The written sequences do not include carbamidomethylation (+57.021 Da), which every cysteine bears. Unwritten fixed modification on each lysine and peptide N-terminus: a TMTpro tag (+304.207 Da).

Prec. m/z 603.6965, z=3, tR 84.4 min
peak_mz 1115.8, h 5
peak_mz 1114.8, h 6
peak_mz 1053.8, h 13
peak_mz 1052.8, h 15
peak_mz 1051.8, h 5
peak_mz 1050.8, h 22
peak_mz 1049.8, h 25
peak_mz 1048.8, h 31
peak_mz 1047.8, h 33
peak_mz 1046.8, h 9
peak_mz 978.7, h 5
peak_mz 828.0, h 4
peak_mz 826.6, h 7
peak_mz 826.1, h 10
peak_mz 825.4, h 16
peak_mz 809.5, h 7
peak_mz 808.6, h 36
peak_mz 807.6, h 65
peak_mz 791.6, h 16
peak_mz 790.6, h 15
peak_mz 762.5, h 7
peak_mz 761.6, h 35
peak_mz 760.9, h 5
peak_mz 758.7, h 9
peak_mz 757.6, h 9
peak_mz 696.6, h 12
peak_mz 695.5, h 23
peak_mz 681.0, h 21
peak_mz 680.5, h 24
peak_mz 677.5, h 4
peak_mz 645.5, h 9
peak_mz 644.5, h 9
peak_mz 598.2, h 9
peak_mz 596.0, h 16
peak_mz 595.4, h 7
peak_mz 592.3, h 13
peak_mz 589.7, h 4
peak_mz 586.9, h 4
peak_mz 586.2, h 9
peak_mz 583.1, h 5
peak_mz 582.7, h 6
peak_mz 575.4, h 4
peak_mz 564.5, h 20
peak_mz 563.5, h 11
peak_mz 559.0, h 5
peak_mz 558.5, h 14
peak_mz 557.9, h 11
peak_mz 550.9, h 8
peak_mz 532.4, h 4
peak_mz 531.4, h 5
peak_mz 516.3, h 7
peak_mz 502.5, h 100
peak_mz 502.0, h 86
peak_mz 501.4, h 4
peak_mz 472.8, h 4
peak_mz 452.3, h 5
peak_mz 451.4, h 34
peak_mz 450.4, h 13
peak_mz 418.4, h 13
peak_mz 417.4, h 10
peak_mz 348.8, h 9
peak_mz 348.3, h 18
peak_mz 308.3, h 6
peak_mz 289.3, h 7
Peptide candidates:
1) SNTSLPPLPFK [99%]
Calculated monoisotopic mass: 1808.0693 Da
Mass error: -0.9 ppm
Backbone bonds with an ion: 4 of 10
Protein match: Proliferation marker protein Ki-67 (MKI67, P46013)
Location: 2987-2997
Observed mass: 1808.068 Da
Residues whose order the peaks leave open: S1-L5, P9-F10
Annotated peaks: 451.4 y1 | 452.3 y1 iso1 | 501.4 b7^2 | 502.0 y6^2 | 557.9 b8^2 | 695.5 y3 | 696.6 y3 iso1 | 790.6 y4-H2O or b5-NH3 | 791.6 y4-NH3 | 807.6 b5 | 1114.8 b8

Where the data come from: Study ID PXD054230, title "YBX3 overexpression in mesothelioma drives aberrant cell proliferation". Species: Homo sapiens. Recorded for this sample: material: cultured cells; extract: OOPS interface (RNA-bound proteins); mixed conditions: mesothelioma patient-derived cell lines 7T, 8T, 13T and healthy primary control cells. Protein digestion was performed with trypsin. For these measurements the instrument was Orbitrap Fusion Lumos and fragmentation was done by CID. MS2 resolution: low (0.5 m/z tolerance).